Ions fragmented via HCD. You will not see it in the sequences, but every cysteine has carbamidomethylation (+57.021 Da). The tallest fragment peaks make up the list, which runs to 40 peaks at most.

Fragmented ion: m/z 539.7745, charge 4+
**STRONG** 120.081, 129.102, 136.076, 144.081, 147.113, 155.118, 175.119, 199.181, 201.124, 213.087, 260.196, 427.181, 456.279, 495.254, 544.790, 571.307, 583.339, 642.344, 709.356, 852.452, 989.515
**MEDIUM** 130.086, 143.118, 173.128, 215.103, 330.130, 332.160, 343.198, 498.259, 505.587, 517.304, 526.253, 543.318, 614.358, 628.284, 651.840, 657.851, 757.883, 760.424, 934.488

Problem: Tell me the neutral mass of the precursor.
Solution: The expression (m/z − 1.00728) × 4 evaluates to 2155.069 Da.

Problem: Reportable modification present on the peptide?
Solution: Yes. What should be reported: deamidation on N5.

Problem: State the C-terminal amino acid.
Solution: K, lysine.

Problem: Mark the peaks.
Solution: 147.113 y1, 260.196 y2, 583.339 y4, 852.452 y7, 989.515 y8, 495.254 y8(2+), 544.790 y9(2+), 651.840 y11(2+), 709.356 y12(2+), 757.883 y13(2+), 505.587 y13(3+), 343.198 b3, 456.279 b4, 571.307 b5, 642.344 b6, 129.102 y1-18, 130.086 y1-17, 526.253 b10-17(2+), 543.318 a5, 614.358 a6, 213.087 internal-PD, 215.103 internal-VD, 330.130 internal-DVD, 427.181 internal-PDVD

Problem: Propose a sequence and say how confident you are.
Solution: KVDIN[Deamidated]APDVDVHGPDWHLK - confident, 99%

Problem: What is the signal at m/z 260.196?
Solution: Ion: y2. m/z: 260.196. Corresponds to the last 2 residues (LK), charge 1+.

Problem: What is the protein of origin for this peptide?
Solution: Neuroblast differentiation-associated protein AHNAK (AHNAK, Q09666), residues 3583 to 3601.

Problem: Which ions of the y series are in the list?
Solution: y1, y2, y4, y7, y8, y9, y11, y12 and y13.

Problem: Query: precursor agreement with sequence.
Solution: The calculated m/z equals 539.7747; accordingly, the error equals -0.4 ppm.